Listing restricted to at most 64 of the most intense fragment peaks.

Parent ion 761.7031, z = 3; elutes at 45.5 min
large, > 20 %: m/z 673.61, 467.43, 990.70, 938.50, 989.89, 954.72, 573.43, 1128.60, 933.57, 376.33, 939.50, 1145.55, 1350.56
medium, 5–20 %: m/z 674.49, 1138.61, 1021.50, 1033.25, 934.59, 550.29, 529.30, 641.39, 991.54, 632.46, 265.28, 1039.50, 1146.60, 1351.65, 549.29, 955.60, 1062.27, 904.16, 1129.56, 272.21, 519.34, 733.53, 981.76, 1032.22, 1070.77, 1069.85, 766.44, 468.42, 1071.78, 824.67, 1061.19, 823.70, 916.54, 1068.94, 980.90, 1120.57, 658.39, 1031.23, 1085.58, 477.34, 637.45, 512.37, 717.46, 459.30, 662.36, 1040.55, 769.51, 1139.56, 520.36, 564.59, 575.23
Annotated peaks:
272.21  y2 +PR
529.30  y4 +TR
265.28  y4²⁺
658.39  y5 +E
933.57  y7 +FQ
467.43  y7²⁺
1145.55  y9 +PD
573.43  y9²⁺
673.61  y11²⁺ +TV
904.16  y15²⁺
954.72  y16²⁺ +T
376.33  b1 +[iTRAQ8plex]-A
477.34  b2 +T
637.45  b3 +C[Carbamidomethyl]
766.44  b4 +E
938.50  b6 +GD
1039.50  b7 +T
1138.61  b8 +V
1350.56  b10 +PD
512.37  y4-NH3
641.39  y5-NH3
769.51  y6-NH3
916.54  y7-NH3
1128.60  y9-NH3
459.30  b2-H2O
1021.50  b7-H2O
1120.57  b8-H2O
934.59  y7 13C
939.50  b6 13C
1040.55  b7 13C
1129.56  y9-NH3 13C
1139.56  b8 13C
1146.60  y9 13C
1351.65  b10 13C
Sequence: [iTRAQ8plex]-ATC[Carbamidomethyl]EGDTVPDFQETRPR
Estimated confidence: 99%
Modified residues: an iTRAQ 8-plex tag on the N-terminus and carbamidomethylation on C3; Theoretical neutral mass: 2282.0904 Da; Cleavages seen: 11 of 16; Protein match: Endophilin-B2 (Sh3glb2, Q5PPJ9); Location: 186-202; Stretches of unproven order: G5-D6, P9-D10, F11-Q12, T14-R15, P16-R17

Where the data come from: The sample derives from Rattus rattus. Recorded for this sample: material: INS-1E insulinoma cells; strain: INS-1E. For digestion, trypsin was used. Instrument: LTQ Orbitrap Velos; fragmentation: CID. Low-resolution MS/MS; allow 0.5 m/z on fragment masses.